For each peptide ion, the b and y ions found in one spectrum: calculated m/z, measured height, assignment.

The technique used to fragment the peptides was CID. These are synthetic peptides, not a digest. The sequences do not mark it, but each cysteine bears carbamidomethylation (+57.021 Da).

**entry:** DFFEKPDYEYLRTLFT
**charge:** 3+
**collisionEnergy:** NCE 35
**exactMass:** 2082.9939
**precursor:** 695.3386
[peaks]
1545.795;1 <y12>
1447.642;1 <b11>
1334.558;6 <b10>
1205.620;1 <y9>
1171.494;29 <b9>
1042.557;11 <y8>
1042.452;11 <b8>
984.991;25 <y15++>
982.975;481 <b15++>
913.514;15 <y7>
911.457;43 <y14++>
909.441;999 <b14++>
879.388;30 <b7>
852.899;43 <b13++>
837.922;17 <y13++>
802.375;84 <b12++>
773.401;5 <y12++>
764.361;21 <b6>
750.451;18 <y6>
724.324;22 <b11++>
667.782;86 <b10++>
667.309;65 <b5>
660.827;12 <y10++>
637.367;39 <y5>
603.314;8 <y9++>
586.251;18 <b9++>
539.214;27 <b4>
521.782;7 <y8++>
521.729;7 <b8++>
481.266;11 <y4>
457.261;9 <y7++>
440.198;1 <b7++>
410.171;11 <b3>
380.218;3 <y3>
375.729;8 <y6++>
334.158;1 <b5++>
319.187;1 <y5++>
267.134;80 <y2>
263.103;11 <b2>

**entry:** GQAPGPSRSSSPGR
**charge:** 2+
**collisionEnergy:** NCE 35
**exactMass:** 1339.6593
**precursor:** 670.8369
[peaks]
1166.555;390 <b13>
1155.587;18 <y12>
1109.533;23 <b12>
1084.549;70 <y11>
1012.481;432 <b11>
987.497;24 <y10>
930.475;25 <y9>
925.449;129 <b10>
838.417;67 <b9>
833.422;6 <y8>
751.385;150 <b8>
746.390;21 <y7>
642.326;46 <y13++>
595.283;13 <b7>
590.289;352 <y6>
578.297;334 <y12++>
555.270;38 <b12++>
542.778;999 <y11++>
508.251;5 <b6>
506.744;13 <b11++>
503.257;155 <y5>
494.252;66 <y10++>
465.741;82 <y9++>
463.228;2 <b10++>
417.215;27 <y8++>
416.225;117 <y4>
411.199;16 <b5>
376.196;15 <b8++>
373.699;8 <y7++>
354.177;9 <b4>
329.193;258 <y3>
257.124;129 <b3>
232.140;12 <y2>

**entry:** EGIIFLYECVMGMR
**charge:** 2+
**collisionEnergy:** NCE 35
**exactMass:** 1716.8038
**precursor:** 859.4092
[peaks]
1588.768;11 <y13>
1543.699;113 <b13>
1531.747;4 <y12>
1418.663;112 <y11>
1412.659;45 <b12>
1355.637;313 <b11>
1305.579;467 <y10>
1224.597;190 <b10>
1158.510;569 <y9>
1125.529;57 <b9>
1045.426;999 <y8>
965.498;168 <b8>
882.363;486 <y7>
836.455;545 <b7>
794.888;70 <y13++>
766.377;54 <y12++>
753.320;384 <y6>
709.835;178 <y11++>
673.392;292 <b6>
653.293;44 <y10++>
593.290;117 <y5>
579.759;30 <y9++>
560.308;177 <b5>
523.217;26 <y8++>
494.221;303 <y4>
413.239;69 <b4>
363.181;411 <y3>
306.159;82 <y2>
300.155;76 <b3>

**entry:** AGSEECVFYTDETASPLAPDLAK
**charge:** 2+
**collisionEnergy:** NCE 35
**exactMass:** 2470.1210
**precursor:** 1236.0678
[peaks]
1997.953;45 <y18>
1928.822;478 <b18>
1857.785;137 <b17>
1837.922;74 <y17>
1744.701;5 <b16>
1738.853;532 <y16>
1647.648;369 <b15>
1591.785;597 <y15>
1560.616;209 <b14>
1489.579;107 <b13>
1428.722;662 <y14>
1388.531;108 <b12>
1327.674;340 <y13>
1259.489;63 <b11>
1212.647;162 <y12>
1144.462;68 <b10>
1083.604;265 <y11>
1064.001;5 <y19++>
1043.414;158 <b9>
999.480;11 <y18++>
982.557;283 <y10>
919.465;2 <y17++>
911.520;711 <y9>
880.351;120 <b8>
824.488;999 <y8>
796.396;2 <y15++>
733.282;90 <b7>
727.435;24 <y7>
714.864;2 <y14++>
664.341;4 <y13++>
634.214;20 <b6>
614.351;221 <y6>
543.314;684 <y5>
542.306;5 <y11++>
474.183;15 <b5>
446.261;16 <y4>

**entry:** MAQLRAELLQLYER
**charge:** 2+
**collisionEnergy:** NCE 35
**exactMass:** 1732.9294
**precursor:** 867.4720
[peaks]
1559.825;711 <b13>
1531.859;133 <y12>
1430.782;174 <b12>
1403.801;33 <y11>
1290.716;20 <y10>
1267.719;414 <b11>
1154.635;589 <b10>
1134.615;999 <y9>
1063.578;356 <y8>
1026.576;475 <b9>
934.536;876 <y7>
913.492;303 <b8>
821.452;340 <y6>
800.408;648 <b7>
780.416;16 <b13++>
766.433;66 <y12++>
715.895;12 <b12++>
708.367;289 <y5>
702.404;191 <y11++>
671.366;90 <b6>
645.862;113 <y10++>
634.363;51 <b11++>
600.329;248 <b5>
580.309;207 <y4>
577.821;100 <b10++>
532.293;1 <y8++>
513.792;35 <b9++>
467.225;108 <y3>
457.250;25 <b8++>
444.228;46 <b4>
400.708;22 <b7++>
331.143;122 <b3>
304.162;44 <y2>

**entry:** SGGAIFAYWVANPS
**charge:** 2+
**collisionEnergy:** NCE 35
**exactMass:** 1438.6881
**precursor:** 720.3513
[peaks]
1352.663;4 <y13>
1238.620;474 <y11>
1237.600;999 <b12>
1167.583;36 <y10>
1123.557;435 <b11>
1054.499;266 <y9>
1052.520;323 <b10>
953.452;569 <b9>
907.431;412 <y8>
836.394;385 <y7>
767.372;758 <b8>
673.330;946 <y6>
604.309;337 <b7>
533.272;284 <b6>
487.251;418 <y5>
388.183;116 <y4>
386.203;155 <b5>
317.146;256 <y3>
273.119;77 <b4>
203.103;72 <y2>

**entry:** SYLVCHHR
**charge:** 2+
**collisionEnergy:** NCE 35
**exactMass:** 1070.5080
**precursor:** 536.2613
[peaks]
984.483;1 <y7>
897.404;229 <b7>
821.420;354 <y6>
760.345;214 <b6>
708.336;608 <y5>
623.286;30 <b5>
609.267;999 <y4>
492.745;122 <y7++>
463.255;148 <b4>
449.237;336 <y3>
449.205;336 <b7++>
411.214;748 <y6++>
364.187;458 <b3>
354.672;218 <y5++>
312.178;325 <y2>
305.137;67 <y4++>
251.103;383 <b2>
175.119;132 <y1>

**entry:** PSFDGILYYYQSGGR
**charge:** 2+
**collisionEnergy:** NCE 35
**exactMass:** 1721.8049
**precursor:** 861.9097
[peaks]
1625.759;16 <y14>
1548.701;9 <b14>
1538.727;34 <y13>
1491.679;8 <b13>
1434.658;20 <b12>
1391.659;79 <y12>
1347.626;46 <b11>
1276.632;305 <y11>
1219.611;116 <y10>
1219.567;116 <b10>
1106.526;999 <y9>
1056.504;96 <b9>
993.442;943 <y8>
893.440;111 <b8>
830.379;704 <y7>
813.383;18 <y14++>
769.867;22 <y13++>
730.377;209 <b7>
696.333;5 <y12++>
667.316;401 <y6>
638.820;4 <y11++>
617.293;203 <b6>
610.309;19 <y10++>
504.252;133 <y5>
504.209;133 <b5>
497.225;7 <y8++>
447.187;341 <b4>
376.194;89 <y4>
332.160;27 <b3>
289.162;24 <y3>

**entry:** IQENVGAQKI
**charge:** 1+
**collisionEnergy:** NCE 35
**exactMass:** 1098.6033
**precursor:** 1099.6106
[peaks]
986.527;688 <y9>
968.516;461 <b9>
858.468;797 <y8>
840.421;952 <b8>
729.425;999 <y7>
712.362;660 <b7>
641.325;88 <b6>
615.382;476 <y6>
584.304;465 <b5>
516.314;948 <y5>
485.235;121 <b4>
459.293;185 <y4>
388.255;95 <y3>
371.193;126 <b3>

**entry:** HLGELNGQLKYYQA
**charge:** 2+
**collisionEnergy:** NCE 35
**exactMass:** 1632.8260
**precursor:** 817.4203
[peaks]
1496.774;56 <y13>
1416.727;312 <b12>
1383.690;580 <y12>
1326.669;47 <y11>
1253.664;181 <b11>
1197.626;181 <y10>
1090.600;594 <b10>
1084.542;215 <y9>
970.499;155 <y8>
962.505;831 <b9>
913.478;43 <y7>
849.421;384 <b8>
785.419;269 <y6>
772.896;999 <b13++>
748.891;111 <y13++>
721.363;124 <b7>
708.867;301 <b12++>
692.349;10 <y12++>
672.335;307 <y5>
664.341;266 <b6>
627.336;289 <b11++>
599.317;44 <y10++>
550.298;228 <b5>
544.240;154 <y4>
457.243;10 <y7++>
437.214;180 <b4>
425.214;6 <b8++>
381.177;130 <y3>
361.185;7 <b7++>
308.172;25 <b3>
251.150;250 <b2>

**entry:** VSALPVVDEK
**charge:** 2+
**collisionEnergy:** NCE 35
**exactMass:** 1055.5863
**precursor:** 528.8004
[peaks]
957.525;69 <y9>
910.488;10 <b9>
870.493;303 <y8>
799.456;115 <y7>
781.445;58 <b8>
686.372;999 <y6>
666.419;24 <b7>
589.319;12 <y5>
567.350;9 <b6>
490.251;14 <y4>
479.266;22 <y9++>
468.282;7 <b5>
435.750;14 <y8++>
400.232;8 <y7++>
391.182;31 <y3>
371.229;287 <b4>
343.690;272 <y6++>
295.163;1 <y5++>
276.155;35 <y2>
258.145;125 <b3>
187.108;52 <b2>

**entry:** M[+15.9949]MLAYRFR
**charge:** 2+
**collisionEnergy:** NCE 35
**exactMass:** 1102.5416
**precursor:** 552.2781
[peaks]
956.513;546 <y7>
929.437;870 <b7>
825.473;514 <y6>
782.369;561 <b6>
712.389;510 <y5>
641.352;675 <y4>
626.268;193 <b5>
478.760;752 <y7++>
478.288;752 <y3>
465.222;192 <b7++>
463.204;448 <b4>
413.240;999 <y6++>
392.167;710 <b3>
356.698;236 <y5++>
322.187;740 <y2>
321.180;29 <y4++>
279.083;744 <b2>
175.119;742 <y1>

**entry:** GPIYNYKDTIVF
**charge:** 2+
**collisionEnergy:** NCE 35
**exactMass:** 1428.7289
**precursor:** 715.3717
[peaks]
1275.662;18 <y10>
1264.657;119 <b11>
1165.589;943 <b10>
1162.578;189 <y9>
1052.505;93 <b9>
999.515;158 <y8>
951.457;52 <b8>
885.472;112 <y7>
836.430;92 <b7>
722.408;60 <y6>
708.335;1 <b6>
686.861;19 <y11++>
638.335;10 <y10++>
632.832;999 <b11++>
594.313;8 <y5>
583.298;343 <b10++>
581.793;6 <y9++>
545.272;72 <b5>
526.756;26 <b9++>
500.261;24 <y8++>
479.286;7 <y4>
476.232;5 <b8++>
443.239;2 <y7++>
431.229;70 <b4>
418.719;1 <b7++>
378.239;7 <y3>
268.166;48 <b3>
265.155;230 <y2>